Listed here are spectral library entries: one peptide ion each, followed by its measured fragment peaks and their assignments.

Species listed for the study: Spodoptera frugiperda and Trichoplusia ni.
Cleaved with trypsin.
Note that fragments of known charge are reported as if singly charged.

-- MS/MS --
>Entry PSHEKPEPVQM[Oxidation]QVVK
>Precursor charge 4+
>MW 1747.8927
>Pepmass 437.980
peak_mz | I | assignment
:-: | :-: | :-:
1229.628 | 17.0 | 
1212.601 | 14.2 | b11-CH4SO
1129.565 | 26.9 | b10
1112.537 | 16.0 | b10-NH3
1018.534 | 19.7 | 
1001.507 | 68.6 | b9
973.513 | 72.7 | a9
956.490 | 17.4 | 
910.477 | 12.7 | 
902.440 | 100.0 | b8
876.458 | 8.5 | 
874.442 | 20.5 | a8
859.432 | 43.0 | 
856.436 | 11.6 | 
805.383 | 67.3 | b7
789.423 | 12.3 | 
787.373 | 20.8 | b7-H2O
777.390 | 7.9 | a7
775.408 | 10.4 | 
759.377 | 9.2 | 
731.376 | 13.8 | y6-NH3
718.352 | 13.0 | 
690.315 | 18.5 | 
676.344 | 23.7 | b6
667.378 | 17.2 | 
650.354 | 11.5 | 
643.293 | 9.9 | 
620.343 | 15.1 | y5
579.290 | 23.3 | b5
556.347 | 17.3 | y5-CH4SO
473.308 | 13.1 | y4
456.283 | 30.6 | y4-NH3
451.192 | 15.7 | b4
422.199 | 8.0 | 
387.132 | 11.2 | 
382.135 | 8.5 | 
377.189 | 10.6 | b10+++
375.169 | 12.1 | int. VQM[Oxidation]
354.140 | 8.6 | int. SHE
345.250 | 21.3 | y3
338.180 | 7.9 | 
324.156 | 8.7 | int. PEP
276.102 | 14.3 | int. QM[Oxidation]
275.126 | 10.4 | 
267.109 | 12.1 | int. HE
259.075 | 10.4 | 
246.182 | 42.2 | y2
227.103 | 27.4 | int. PE
225.098 | 16.4 | int. SH
212.103 | 10.6 | 
199.108 | 16.3 | int. PE-CO
197.129 | 14.3 | int. PV
195.076 | 9.8 | 
185.092 | 11.4 | b2
175.119 | 9.9 | 
171.149 | 9.7 | 
169.134 | 36.3 | int. PV-CO
157.097 | 16.6 | a2
147.113 | 81.2 | y1
136.076 | 10.3 | 
130.087 | 57.7 | y1-NH3
129.103 | 77.4 | y1-H2O
115.087 | 20.2 | 
110.072 | 63.0 | imm H
Probability correct: 0.99